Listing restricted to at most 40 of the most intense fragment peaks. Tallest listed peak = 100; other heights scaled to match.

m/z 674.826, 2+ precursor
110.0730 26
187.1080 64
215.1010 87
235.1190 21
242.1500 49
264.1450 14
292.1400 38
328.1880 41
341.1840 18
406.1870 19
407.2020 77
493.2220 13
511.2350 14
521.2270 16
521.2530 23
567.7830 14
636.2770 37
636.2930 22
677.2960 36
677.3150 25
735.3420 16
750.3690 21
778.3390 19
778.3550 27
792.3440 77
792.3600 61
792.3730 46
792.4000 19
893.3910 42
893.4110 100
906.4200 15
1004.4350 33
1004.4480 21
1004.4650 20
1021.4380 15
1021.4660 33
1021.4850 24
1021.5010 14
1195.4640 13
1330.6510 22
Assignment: DVIQTGVDNPGHP
Confidence: 0.99
Modifications: none
Formula: C57H89N17O21
Calculated monoisotopic mass: 1347.6419 Da
Explained intensity: 59%
Bond coverage: 8 of 12
Observed mass: 1347.637 Da
Order not fixed by the main ion series: D1-V2, P10-P13
Identified fragments:
407.20	y4
521.25	y5
636.28	y6
735.34	y7
792.36	y8
893.41	y9
1021.47	y10
511.24	y10²⁺
567.78	y11²⁺
215.10	b2
328.19	b3
235.12	y2-H2O
292.14	y3-H2O
1004.45	y10-NH3
1021.50	b10-H2O
187.11	a2
242.15	internal IQ
406.19	internal NPGH
110.07	Imm-H

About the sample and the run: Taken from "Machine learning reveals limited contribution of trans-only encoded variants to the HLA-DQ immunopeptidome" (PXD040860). The sample is from Homo sapiens. Experimental condition: run type: fraction series; strain: IHW09060; material: HLA-homozygous B lymphoblastoid cells; medium: RPMI with 15% fetal bovine serum and sodium pyruvate; extract: HLA-DQ-bound peptides (SPVL3 antibody affinity eluate); fraction: RP-HPLC fraction 17. A protease was not used on the sample before the peptides were measured. Tandem mass spectra were obtained on TripleTOF 5600.